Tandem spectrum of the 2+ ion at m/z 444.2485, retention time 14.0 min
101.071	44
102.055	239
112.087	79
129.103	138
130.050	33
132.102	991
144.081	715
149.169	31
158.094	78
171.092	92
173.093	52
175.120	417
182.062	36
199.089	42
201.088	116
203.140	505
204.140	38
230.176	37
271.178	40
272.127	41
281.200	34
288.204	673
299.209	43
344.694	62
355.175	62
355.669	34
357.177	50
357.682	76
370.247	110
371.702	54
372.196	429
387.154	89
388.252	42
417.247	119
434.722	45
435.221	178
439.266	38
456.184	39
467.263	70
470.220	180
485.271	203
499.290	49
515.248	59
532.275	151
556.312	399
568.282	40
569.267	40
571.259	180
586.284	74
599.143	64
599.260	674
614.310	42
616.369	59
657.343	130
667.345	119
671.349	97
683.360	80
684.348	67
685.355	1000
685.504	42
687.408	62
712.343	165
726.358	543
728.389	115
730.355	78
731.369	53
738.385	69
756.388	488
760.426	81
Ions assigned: {"132.10": "y1 +L", "203.14": "y2 +A", "299.21": "b3 +KAV", "370.25": "b4 +A", "485.27": "b5 +D", "556.31": "b6 +A", "685.36": "b7 +E", "756.39": "b8 +A", "281.20": "b3-H2O", "467.26": "b5-H2O", "667.35": "b7-H2O", "738.39": "b8-H2O", "272.13": "int AEA", "357.18": "int AVAD", "387.15": "int ADAE", "102.06": "Imm-E"}
Peptide: KAVADAEAL (near certain, 99%)
Precursor mass error: +7.3 ppm
Bond coverage: 6 of 8
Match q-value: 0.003
Protein: NADH-quinone oxidoreductase subunit F (SAMN02745219_02957, A0A1M6KRM0)
Position in protein: 278-286
Termini: one end was not made by the enzyme
Stretches of unproven order: K1-V3

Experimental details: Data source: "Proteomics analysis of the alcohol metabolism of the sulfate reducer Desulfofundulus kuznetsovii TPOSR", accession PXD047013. This one is from Desulfofundulus sp. TPOSR. Recorded for this sample: strain: TPOSR (DSM 110707); genome: GCF_011393055.1; material: cells; time: mid-exponential phase. Peptides were generated by digestion with trypsin. Mass spectrometer: Orbitrap Exploris 480. Fragmentation method: HCD.